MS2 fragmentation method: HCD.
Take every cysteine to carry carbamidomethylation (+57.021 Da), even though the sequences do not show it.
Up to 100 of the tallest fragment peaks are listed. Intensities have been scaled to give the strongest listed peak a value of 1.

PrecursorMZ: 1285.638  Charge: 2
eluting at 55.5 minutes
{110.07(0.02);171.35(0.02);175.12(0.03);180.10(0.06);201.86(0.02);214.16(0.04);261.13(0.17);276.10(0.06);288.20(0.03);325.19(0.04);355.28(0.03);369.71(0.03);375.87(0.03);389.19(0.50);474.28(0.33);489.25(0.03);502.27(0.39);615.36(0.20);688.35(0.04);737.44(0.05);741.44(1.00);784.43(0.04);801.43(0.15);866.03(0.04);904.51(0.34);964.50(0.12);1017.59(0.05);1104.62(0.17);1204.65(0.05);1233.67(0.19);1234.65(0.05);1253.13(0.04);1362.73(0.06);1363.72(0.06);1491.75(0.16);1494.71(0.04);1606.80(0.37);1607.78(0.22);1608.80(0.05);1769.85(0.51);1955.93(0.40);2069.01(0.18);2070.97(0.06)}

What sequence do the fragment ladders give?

Taking the precursor at m/z 1285.638 with its charge of 2+, we get a neutral mass of 2569.261 Da.

y series, read from the C-terminus, starting from water plus a proton (19.018):
y1 175.12: +156.10 = R
y2 288.20: +113.08 = L/I
y3 474.28: +186.08 = W
y? 741.44: +267.16 = a stretch that the mass alone does not identify
y? 904.51: +163.07 = Y
y? 1017.59: +113.08 = L/I
y? 1104.62: +87.03 = S
y? 1233.67: +129.05 = E
y? 1362.73: +129.06 = E
y? 1606.80: +244.07 = perhaps D + E, or M(+15.99) + P (order unknown)
y? 1769.85: +163.05 = Y
y? 1955.93: +186.08 = W
y? 2069.01: +113.08 = L/I
From the last y ion to the whole peptide (MH+): 501.26 = a stretch that the mass alone does not identify

We read the b series from the N-terminus, starting from a proton (1.007):
b2 261.13: +260.12 = perhaps L/I + M(+15.99), or P + Y (order unknown)
b3 389.19: +128.06 = Q
b4 502.27: +113.08 = L/I
b5 615.36: +113.09 = L/I
b6 801.43: +186.07 = W
b7 964.50: +163.07 = Y

So far the sequence reads (260.12 Da)QLLWY(244.07 Da)EESLY(267.16 Da)WLR, with masses in place of the unread parts. Any L could be I.

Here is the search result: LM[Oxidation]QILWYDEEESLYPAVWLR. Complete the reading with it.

260.12: LM[Oxidation], 260.119 by calculation
244.07: DE, 244.070 by calculation
267.16: PAV, 267.158 by calculation
Whole peptide: calculated 2569.256 Da, measured 2569.261.

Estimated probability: 99%
Peaks accounted for:
* 175.12 = y1
* 261.13 = b2
* 276.10 = int M[Oxidation]Q
* 288.20 = y2
* 325.19 = b3-CH4SO
* 389.19 = b3
* 474.28 = y3
* 502.27 = b4
* 615.36 = b5
* 737.44 = b6-CH4SO
* 741.44 = y6
* 801.43 = b6
* 904.51 = y7
* 964.50 = b7
* 1017.59 = y8
* 1104.62 = y9
* 1233.67 = y10
* 1362.73 = y11
* 1363.72 = y11 isotope
* 1491.75 = y12
* 1606.80 = y13
* 1769.85 = y14
* 1955.93 = y15
* 2069.01 = y16